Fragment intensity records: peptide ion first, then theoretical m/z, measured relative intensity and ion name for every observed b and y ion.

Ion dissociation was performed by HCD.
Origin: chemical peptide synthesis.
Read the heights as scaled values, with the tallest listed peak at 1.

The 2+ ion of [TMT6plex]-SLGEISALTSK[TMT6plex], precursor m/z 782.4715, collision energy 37
317.202/0.73 b1
376.276/0.42 y1
430.286/0.36 b2
463.308/0.48 y2
487.308/0.26 b3
564.355/0.55 y3
616.350/1.00 b4
677.440/0.30 y4
729.434/0.39 b5
748.477/0.24 y5
816.466/0.35 b6
835.509/0.49 y6
887.504/0.34 b7
948.593/0.20 y7
1000.588/0.24 b8
1077.635/0.05 y8
1101.635/0.10 b9
1134.657/0.19 y9
1188.667/0.03 b10
1247.741/0.11 y10

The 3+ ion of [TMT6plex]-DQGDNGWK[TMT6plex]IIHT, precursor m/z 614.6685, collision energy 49
120.066/0.04 y1
129.066/0.01 y2^2
257.124/0.39 y2
345.197/1.00 b1
370.208/0.02 y3
473.256/0.30 b2
530.277/0.23 b3
645.304/0.64 b4
680.357/0.17 b8^2
759.347/0.22 b5
816.369/0.26 b6
1002.448/0.11 b7

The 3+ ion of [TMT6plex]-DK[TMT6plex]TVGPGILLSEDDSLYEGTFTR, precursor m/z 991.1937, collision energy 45
175.119/0.18 y1
276.167/0.04 y2
345.197/0.18 b1
351.731/0.05 b2^2
402.255/0.21 b3^2
423.235/0.04 y3
451.789/0.19 b4^2
480.300/0.43 b5^2
524.283/0.01 y4
528.826/0.12 b6^2
557.337/1.00 b7^2
581.304/0.21 y5
613.879/0.25 b8^2
670.421/0.09 b9^2
702.455/0.09 b2
710.347/0.05 y6
803.503/0.11 b3
873.410/0.06 y7
902.571/0.07 b4
959.593/0.11 b5
986.494/0.03 y8
1073.526/0.14 y9
1113.667/0.07 b7
1188.553/0.06 y10
1226.751/0.02 b8
1303.580/0.03 y11
1432.623/0.02 y12
1519.655/0.03 y13
1632.739/0.02 y14

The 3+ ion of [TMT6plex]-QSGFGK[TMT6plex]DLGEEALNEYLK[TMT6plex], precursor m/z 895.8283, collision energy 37
120.081/0.01 imm(F)
358.229/0.48 b1
376.276/1.00 y1
445.261/0.18 b2
489.360/0.49 y2
502.282/0.11 b3
532.319/0.09 b6^2
589.832/0.89 b7^2
646.374/0.09 b8^2
649.351/0.09 b4
652.423/0.41 y3
674.885/0.10 b9^2
706.372/0.05 b5
739.406/0.30 b10^2
781.466/0.17 y4
803.927/0.41 b11^2
839.446/0.29 b12^2
895.509/0.32 y5
953.010/0.11 b14^2
1008.593/0.14 y6
1017.531/0.10 b15^2
1079.630/0.10 y7
1099.062/0.05 b16^2
1178.657/0.05 b7
1208.672/0.05 y8
1394.736/0.05 y10
1507.821/0.05 y11

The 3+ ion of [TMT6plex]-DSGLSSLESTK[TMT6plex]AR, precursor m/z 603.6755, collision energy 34
175.119/0.03 y1
345.197/0.02 b1
396.250/0.05 y5^2
602.335/0.01 b4
604.346/1.00 y9^2
689.399/0.01 y11^2
732.915/0.02 y12^2
776.399/0.01 b6
782.435/0.01 b11^2
817.954/0.02 b12^2

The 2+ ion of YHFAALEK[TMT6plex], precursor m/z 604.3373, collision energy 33
301.130/1.00 b2
376.276/0.22 y1
448.198/0.39 b3
505.318/0.24 y2
519.235/0.08 b4
522.806/0.18 y7^2
590.272/0.07 b5
618.402/0.26 y3
689.440/0.36 y4
703.356/0.02 b6
760.477/0.56 y5
907.545/0.81 y6